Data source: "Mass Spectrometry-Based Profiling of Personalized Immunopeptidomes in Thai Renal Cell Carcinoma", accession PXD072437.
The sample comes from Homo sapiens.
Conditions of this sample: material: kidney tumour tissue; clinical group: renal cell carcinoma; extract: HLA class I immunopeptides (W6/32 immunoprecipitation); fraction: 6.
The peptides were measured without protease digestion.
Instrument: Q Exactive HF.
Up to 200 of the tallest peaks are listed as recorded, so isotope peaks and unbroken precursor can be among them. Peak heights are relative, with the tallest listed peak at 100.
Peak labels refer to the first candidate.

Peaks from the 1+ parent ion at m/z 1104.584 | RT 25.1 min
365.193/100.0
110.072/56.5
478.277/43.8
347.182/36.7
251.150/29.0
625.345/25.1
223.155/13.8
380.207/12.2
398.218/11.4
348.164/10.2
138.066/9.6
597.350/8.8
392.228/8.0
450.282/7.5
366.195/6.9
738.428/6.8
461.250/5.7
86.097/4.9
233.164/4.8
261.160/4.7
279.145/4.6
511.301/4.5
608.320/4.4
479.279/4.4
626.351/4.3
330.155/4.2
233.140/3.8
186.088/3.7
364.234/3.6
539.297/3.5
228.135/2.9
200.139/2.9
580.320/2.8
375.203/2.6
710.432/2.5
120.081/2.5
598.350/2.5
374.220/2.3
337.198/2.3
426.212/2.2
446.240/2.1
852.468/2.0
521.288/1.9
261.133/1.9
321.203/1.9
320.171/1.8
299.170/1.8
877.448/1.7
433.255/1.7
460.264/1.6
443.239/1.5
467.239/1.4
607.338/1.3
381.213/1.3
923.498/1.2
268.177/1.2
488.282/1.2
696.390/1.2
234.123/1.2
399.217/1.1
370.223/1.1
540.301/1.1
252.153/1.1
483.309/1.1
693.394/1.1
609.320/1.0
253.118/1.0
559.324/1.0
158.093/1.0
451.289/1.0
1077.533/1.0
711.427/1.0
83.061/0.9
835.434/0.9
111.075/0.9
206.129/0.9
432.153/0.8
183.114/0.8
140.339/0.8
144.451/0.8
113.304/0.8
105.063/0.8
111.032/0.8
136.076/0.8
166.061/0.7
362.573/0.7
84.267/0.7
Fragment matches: 253.118 y2, 877.448 y7, 228.135 b2, 365.193 b3, 478.277 b4, 625.345 b5, 738.428 b6, 852.468 b7, 460.264 b4-H2O, 461.250 b4-NH3, 607.338 b5-H2O, 608.320 b5-NH3, 200.139 a2, 337.198 a3, 450.282 a4, 597.350 a5, 710.432 a6, 158.093 internal-NA-CO, 186.088 internal-NA, 223.155 internal-LH-CO, 233.164 internal-LF-CO, 251.150 internal-LH, 261.160 internal-LF, 299.170 internal-INA, 364.234 internal-LHL, 375.203 internal-FIN, 398.218 internal-HLF, 446.240 internal-FINA, 511.301 internal-LHLF, 86.097 immonium L/I, 110.072 immonium H, 120.081 immonium F, 136.076 immonium Y, 111.075 immonium H isotope, 252.153 internal-LH isotope, 366.195 b3 isotope, 399.217 internal-HLF isotope, 451.289 a4 isotope, 479.279 b4 isotope, 598.350 a5 isotope, 609.320 b5-NH3 isotope, 626.351 b5 isotope
Rank 1: NLHLFINAY
Assignment confidence: 99%
Modified residues: none | Theoretical neutral mass: 1103.5764 Da | Bonds covered: 6 of 8 | Source protein: Protein NDRG1 (NDRG1, Q92597) | Position in protein: 223-231 | Neutral mass: 1103.577 Da | Order not fixed by the main ion series: N1-L2, A8-Y9